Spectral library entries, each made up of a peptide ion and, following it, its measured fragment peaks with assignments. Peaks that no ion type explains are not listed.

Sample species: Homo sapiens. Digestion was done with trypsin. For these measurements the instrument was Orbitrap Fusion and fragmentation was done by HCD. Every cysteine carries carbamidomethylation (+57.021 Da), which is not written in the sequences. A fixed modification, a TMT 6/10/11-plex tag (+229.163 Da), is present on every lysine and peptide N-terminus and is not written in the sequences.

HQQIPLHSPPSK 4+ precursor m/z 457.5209
Mz:230.169 y:999 annotation:whole tag; Mz:280.683 y:185 annotation:y3 2+; Mz:312.175 y:443 annotation:b3 2+; Mz:329.207 y:162 annotation:y4 2+; Mz:367.230 y:440 annotation:b1;
Mz:368.720 y:200 annotation:b4 2+; Mz:376.275 y:605 annotation:y1; Mz:432.248 y:125 annotation:y6-H2O 2+; Mz:463.307 y:284 annotation:y2; Mz:495.292 y:272 annotation:b2;
Mz:560.360 y:628 annotation:y3; Mz:623.346 y:185 annotation:b3; Mz:657.412 y:375 annotation:y4; Mz:736.426 y:217 annotation:b4; Mz:946.563 y:121 annotation:b6
Chance of being right: 0.99

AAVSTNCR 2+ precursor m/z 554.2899
Mz:133.043 y:162 annotation:imm(C(cam)); Mz:158.092 y:186 annotation:y1-NH3; Mz:175.118 y:410 annotation:y1; Mz:230.169 y:999 annotation:whole tag; Mz:273.212 y:203 annotation:a1;
Mz:301.206 y:249 annotation:b1; Mz:318.122 y:211 annotation:y2-NH3; Mz:372.243 y:401 annotation:b2; Mz:432.164 y:147 annotation:y3-NH3; Mz:443.316 y:95 annotation:a3;
Mz:471.312 y:402 annotation:b3; Mz:540.332 y:98 annotation:b4-H2O; Mz:558.343 y:243 annotation:b4; Mz:620.242 y:80 annotation:y5-NH3; Mz:641.381 y:87 annotation:b5-H2O;
Mz:659.393 y:161 annotation:b5; Mz:736.338 y:125 annotation:y6; Mz:773.435 y:176 annotation:b6; Mz:807.375 y:232 annotation:y7
Chance of being right: 0.99

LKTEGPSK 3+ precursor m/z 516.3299
Mz:230.170 y:999 annotation:whole tag; Mz:315.259 y:130 annotation:a1; Mz:343.253 y:180 annotation:b1; Mz:350.760 y:106 annotation:b2 2+; Mz:376.274 y:193 annotation:y1;
Mz:463.306 y:143 annotation:y2; Mz:465.803 y:356 annotation:b4 2+; Mz:494.316 y:121 annotation:b5 2+; Mz:510.328 y:69 annotation:precursor-H2O 3+; Mz:510.662 y:72 annotation:precursor-H2O 3+ M+1;
Mz:560.360 y:186 annotation:y3; Mz:586.356 y:81 annotation:b7 2+; Mz:602.867 y:152 annotation:y7 2+; Mz:617.381 y:490 annotation:y4; Mz:746.426 y:90 annotation:y5;
Mz:847.469 y:256 annotation:y6; Mz:987.621 y:73 annotation:b5
Chance of being right: 0.99

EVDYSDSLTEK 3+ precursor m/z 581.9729
Mz:136.075 y:689 annotation:imm(Y); Mz:203.066 y:75 annotation:int(SD); Mz:230.169 y:454 annotation:whole tag; Mz:244.157 y:59 annotation:y2-H2O 2+; Mz:331.218 y:56 annotation:a1;
Mz:359.209 y:161 annotation:b1; Mz:376.274 y:774 annotation:y1; Mz:430.287 y:52 annotation:a2; Mz:458.281 y:174 annotation:b2; Mz:487.307 y:92 annotation:y2-H2O;
Mz:505.316 y:558 annotation:y2; Mz:573.305 y:999 annotation:b3; Mz:588.358 y:59 annotation:y3-H2O; Mz:606.364 y:802 annotation:y3; Mz:701.435 y:56 annotation:y4-H2O;
Mz:708.377 y:70 annotation:a4; Mz:719.448 y:95 annotation:y4; Mz:736.368 y:383 annotation:b4; Mz:795.411 y:48 annotation:a5; Mz:805.385 y:72 annotation:b5-H2O;
Mz:823.397 y:155 annotation:b5; Mz:938.428 y:469 annotation:b6; Mz:997.467 y:80 annotation:a7; Mz:1025.448 y:189 annotation:b7
Chance of being right: 0.99